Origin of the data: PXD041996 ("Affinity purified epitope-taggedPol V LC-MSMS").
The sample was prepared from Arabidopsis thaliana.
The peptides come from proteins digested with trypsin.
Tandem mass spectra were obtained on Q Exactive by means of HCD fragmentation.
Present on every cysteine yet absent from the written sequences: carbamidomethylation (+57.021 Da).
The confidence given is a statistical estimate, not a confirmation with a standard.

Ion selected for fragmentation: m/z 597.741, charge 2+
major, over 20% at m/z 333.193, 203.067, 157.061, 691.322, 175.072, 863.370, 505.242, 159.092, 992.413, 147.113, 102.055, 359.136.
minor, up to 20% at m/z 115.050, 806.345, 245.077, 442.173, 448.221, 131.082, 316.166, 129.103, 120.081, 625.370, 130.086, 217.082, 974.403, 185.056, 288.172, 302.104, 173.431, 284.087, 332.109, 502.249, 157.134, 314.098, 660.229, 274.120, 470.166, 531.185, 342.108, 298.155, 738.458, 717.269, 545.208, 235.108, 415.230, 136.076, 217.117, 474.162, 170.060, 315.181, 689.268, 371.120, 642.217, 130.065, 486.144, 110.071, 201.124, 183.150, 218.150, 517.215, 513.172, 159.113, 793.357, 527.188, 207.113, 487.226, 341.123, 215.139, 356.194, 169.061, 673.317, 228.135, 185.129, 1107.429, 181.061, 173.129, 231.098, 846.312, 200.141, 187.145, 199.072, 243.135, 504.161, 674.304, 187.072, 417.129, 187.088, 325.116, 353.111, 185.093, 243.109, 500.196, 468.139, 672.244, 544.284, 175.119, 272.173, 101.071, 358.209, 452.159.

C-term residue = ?
Lysine (K)

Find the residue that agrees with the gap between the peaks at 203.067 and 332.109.
The residue matching the gap of 129.042 is glutamate (E), residue mass 129.043.

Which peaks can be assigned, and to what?
y1: 147.113
y2: 333.193
y3: 448.221
y4: 505.242
y5: 691.322
y6: 806.345
y7: 863.370
y8: 992.413
b2: 203.067
b3: 332.109
b5: 504.161
y1-H2O: 129.103
y1-NH3: 130.086
y2-H2O: 315.181
y2-NH3: 316.166
y4-H2O: 487.226
y5-H2O: 673.317
y8-H2O: 974.403
b2-H2O: 185.056
b3-H2O: 314.098
b4-H2O: 371.120
b5-H2O: 486.144
a2: 175.072
int. EG-H2O: 169.061
int. EG: 187.072
int. DE-CO: 217.082
int. DE: 245.077
int. GDW: 359.136
int. DEGD: 417.129
int. DWGD: 474.162
Imm-E: 102.055
Imm-W: 159.092

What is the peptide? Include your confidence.
SDEGDWGDWK (0.99)

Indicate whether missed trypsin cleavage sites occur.
Zero missed sites.